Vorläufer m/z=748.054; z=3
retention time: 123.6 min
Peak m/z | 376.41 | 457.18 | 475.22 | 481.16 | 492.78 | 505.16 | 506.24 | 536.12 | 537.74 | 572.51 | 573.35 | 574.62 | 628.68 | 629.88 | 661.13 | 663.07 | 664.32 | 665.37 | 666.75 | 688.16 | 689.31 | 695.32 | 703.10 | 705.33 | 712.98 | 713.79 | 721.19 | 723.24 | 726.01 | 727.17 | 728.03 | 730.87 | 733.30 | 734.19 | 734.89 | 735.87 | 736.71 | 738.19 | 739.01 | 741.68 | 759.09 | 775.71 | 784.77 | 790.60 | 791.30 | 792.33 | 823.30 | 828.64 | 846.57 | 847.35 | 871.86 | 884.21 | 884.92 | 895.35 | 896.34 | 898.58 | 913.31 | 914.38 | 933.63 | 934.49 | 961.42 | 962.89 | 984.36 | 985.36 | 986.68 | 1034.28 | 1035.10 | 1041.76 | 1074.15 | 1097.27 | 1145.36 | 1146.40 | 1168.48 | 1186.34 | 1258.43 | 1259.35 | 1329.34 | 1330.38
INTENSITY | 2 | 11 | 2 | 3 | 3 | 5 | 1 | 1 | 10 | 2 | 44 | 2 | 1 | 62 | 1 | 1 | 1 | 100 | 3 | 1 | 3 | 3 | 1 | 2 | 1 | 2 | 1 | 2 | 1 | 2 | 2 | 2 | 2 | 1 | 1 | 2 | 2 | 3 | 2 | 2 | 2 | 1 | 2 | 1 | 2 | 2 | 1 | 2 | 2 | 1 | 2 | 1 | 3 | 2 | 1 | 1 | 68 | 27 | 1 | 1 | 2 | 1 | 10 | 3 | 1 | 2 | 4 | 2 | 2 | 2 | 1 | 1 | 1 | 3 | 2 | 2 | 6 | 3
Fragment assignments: 665.37 b12++, 913.31 y10, 629.88 b11++, 573.35 b10++, 914.38 y10 isotope, 457.18 y10++ or y5-H2O, 984.36 y11, 537.74 b9++, 492.78 y11++, 985.36 y11 isotope, 1258.43 b11, 895.35 y10-H2O, 733.30 b14-H2O++, 1034.28 b21++, 1097.27 y12, 475.22 y5, 1259.35 b11 isotope, 896.34 y10-H2O isotope
Candidates, best first:
  (+229.16)-GSGDVC(+57.02)GVLALAPGANVGDGAR, probability 90%
Modified residues: a TMT 6/10/11-plex tag on the N-terminus and carbamidomethylation on C6; Molecular formula: C90[13C]4H157N28[15N]O32S; Matched intensity: 76%; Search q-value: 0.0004; From protein: Probable N-acetyltransferase 14 (Nat14, Q8BVG8); Location: 103-124; Protein's organism: Mus musculus; Measured neutral mass: 2241.140 Da; Order taken from the database: G1-L9, P13-V17, G18-A21

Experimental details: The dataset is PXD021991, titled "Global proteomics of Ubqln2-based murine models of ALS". Species listed for the study: Homo sapiens and Mus musculus. The protein sample was treated with trypsin for digestion. Fragmentation was done with CID. Fragment masses are of low resolution, good to about 0.5 m/z.